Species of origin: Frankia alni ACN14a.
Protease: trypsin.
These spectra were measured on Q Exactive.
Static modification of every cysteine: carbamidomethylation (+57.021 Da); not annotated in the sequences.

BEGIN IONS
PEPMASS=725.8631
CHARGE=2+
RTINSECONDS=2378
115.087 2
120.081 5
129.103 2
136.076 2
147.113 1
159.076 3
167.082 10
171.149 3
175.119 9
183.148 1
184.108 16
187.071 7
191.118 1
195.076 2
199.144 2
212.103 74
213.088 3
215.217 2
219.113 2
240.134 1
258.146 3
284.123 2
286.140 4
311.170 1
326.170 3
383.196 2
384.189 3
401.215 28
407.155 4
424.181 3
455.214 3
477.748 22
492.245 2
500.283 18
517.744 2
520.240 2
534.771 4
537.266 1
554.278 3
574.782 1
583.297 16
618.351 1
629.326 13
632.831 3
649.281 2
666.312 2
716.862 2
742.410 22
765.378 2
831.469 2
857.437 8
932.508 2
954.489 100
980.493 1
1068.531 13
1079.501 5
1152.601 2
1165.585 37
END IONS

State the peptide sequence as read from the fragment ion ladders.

The uncharged mass of the precursor at m/z 725.8631 (2+) is 1449.712 Da.

Starting from water plus a proton (19.018), the y series reads from the C-terminus:
y1 175.119: +156.101 = R
y3 401.215: +226.096 = a gap that could be E + P
y4 500.283: +99.068 = V
y5 629.326: +129.043 = E
y6 742.410: +113.084 = L/I
y7 857.437: +115.027 = D
y8 954.489: +97.052 = P
y9 1068.531: +114.042 = N
y10 1165.585: +97.054 = P
MH+ exceeds the last y ion by 285.13, corresponding to a gap that could be E + R, or V + W

b-ion series, N-terminus onward, starting at 1.007 (a proton):
b? 187.071: +186.064 = a gap that could be W, or A + D, or E + G
b? 286.140: +99.069 = V
b? 383.196: +97.056 = P

Putting the steps together: <186.064>VPNPDLEV<226.096>R. This is not a full sequence. Each L may be isoleucine.

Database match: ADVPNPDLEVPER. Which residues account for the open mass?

186.064 Da is AD, whose residues add up to 186.064.
226.096 Da is PE, whose residues add up to 226.095.
The whole peptide comes to 1449.710 Da, against 1449.712 measured.

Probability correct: 99%
Peak annotations:
- 175.12: y1
- 401.22: y3
- 500.28: y4
- 629.33: y5
- 742.41: y6
- 857.44: y7
- 954.49: y8
- 477.75: y8++
- 1068.53: y9
- 534.77: y9++
- 1165.59: y10
- 583.30: y10++
- 632.83: y11++
- 187.07: b2
- 286.14: b3
- 383.20: b4
- 384.19: y3-NH3
- 574.78: y10-NH3++
- 159.08: a2
- 258.15: a3
- 716.86: parent-H2O++
- 184.11: int. PN-CO
- 212.10: int. PN
- 213.09: int. PD
- 311.17: int. VPN
- 326.17: int. PDL
- 424.18: int. PNPD
- 455.21: int. PDLE
- 537.27: int. PNPDL
- 554.28: int. PDLEV
- 666.31: int. PNPDLE